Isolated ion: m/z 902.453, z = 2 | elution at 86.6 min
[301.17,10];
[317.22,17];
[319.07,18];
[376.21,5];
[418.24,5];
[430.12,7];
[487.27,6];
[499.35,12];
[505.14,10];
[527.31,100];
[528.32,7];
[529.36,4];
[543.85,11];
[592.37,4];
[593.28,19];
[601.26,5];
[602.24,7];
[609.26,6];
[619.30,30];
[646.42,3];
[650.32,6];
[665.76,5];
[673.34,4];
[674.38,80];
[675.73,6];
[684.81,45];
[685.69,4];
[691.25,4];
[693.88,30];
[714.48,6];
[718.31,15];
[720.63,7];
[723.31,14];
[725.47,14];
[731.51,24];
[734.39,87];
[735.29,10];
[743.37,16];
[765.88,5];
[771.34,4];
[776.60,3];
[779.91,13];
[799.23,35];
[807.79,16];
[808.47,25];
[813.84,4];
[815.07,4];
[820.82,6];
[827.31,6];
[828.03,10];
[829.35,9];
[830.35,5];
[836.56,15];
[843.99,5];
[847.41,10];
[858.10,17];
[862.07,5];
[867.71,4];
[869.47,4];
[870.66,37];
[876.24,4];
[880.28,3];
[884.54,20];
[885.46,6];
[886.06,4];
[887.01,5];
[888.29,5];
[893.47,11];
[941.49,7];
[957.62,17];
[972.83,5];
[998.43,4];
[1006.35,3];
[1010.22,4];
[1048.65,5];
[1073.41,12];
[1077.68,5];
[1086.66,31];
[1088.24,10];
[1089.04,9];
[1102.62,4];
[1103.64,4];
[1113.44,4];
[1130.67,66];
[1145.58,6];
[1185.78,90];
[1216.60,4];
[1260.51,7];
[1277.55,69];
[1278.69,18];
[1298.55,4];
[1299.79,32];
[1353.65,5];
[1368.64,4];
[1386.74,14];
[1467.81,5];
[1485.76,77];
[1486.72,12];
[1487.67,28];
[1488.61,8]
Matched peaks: 301.17 y3-H2O, 317.22 b1, 319.07 y3, 418.24 y4, 487.27 y5-H2O, 499.35 a3, 505.14 y5, 527.31 b3, 528.32 b3 13C, 601.26 y6-H2O, 602.24 y6-NH3, 619.30 y6, 646.42 a4, 674.38 b4, 718.31 y7, 731.51 b5, 829.35 y8-H2O, 847.41 y8, 893.47 p-H2O++, 957.62 b7, 1073.41 y10, 1086.66 b8, 1113.44 y11-NH3, 1130.67 y11, 1185.78 b9, 1260.51 y12-NH3, 1277.55 y12, 1278.69 y12 13C, 1299.79 b10, 1368.64 b11-H2O, 1386.74 b11, 1467.81 b12-H2O, 1485.76 b12, 1486.72 b12 13C, 1487.67 y14, 1488.61 y14 13C
Best candidate: (+229.16)-SPIFGPEEVNSVEGN (0.99)
Formula: C76[13C]4H123N18[15N]O28
Calculated monoisotopic mass: 1802.8889 Da
Intensity explained: 57%
Observed mass: 1802.891 Da
Termini: one end was not made by the enzyme
Stretches of unproven order: P2-I3, P6-E7, E13-N15

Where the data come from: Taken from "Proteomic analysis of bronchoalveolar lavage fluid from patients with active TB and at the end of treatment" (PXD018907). Species of origin: Homo sapiens. Sample conditions: material: bronchoalveolar lavage fluid supernatant; mixed groups: active TB pretreatment and end of treatment in one TMT set; extract: albumin and IgG depleted, C18 StageTip fractionated peptides; fraction: fraction 3. The enzyme used for digestion was trypsin. Mass spectrometer: Orbitrap Fusion Lumos. Fragmentation method: CID. MS2 resolution: low (0.5 m/z tolerance).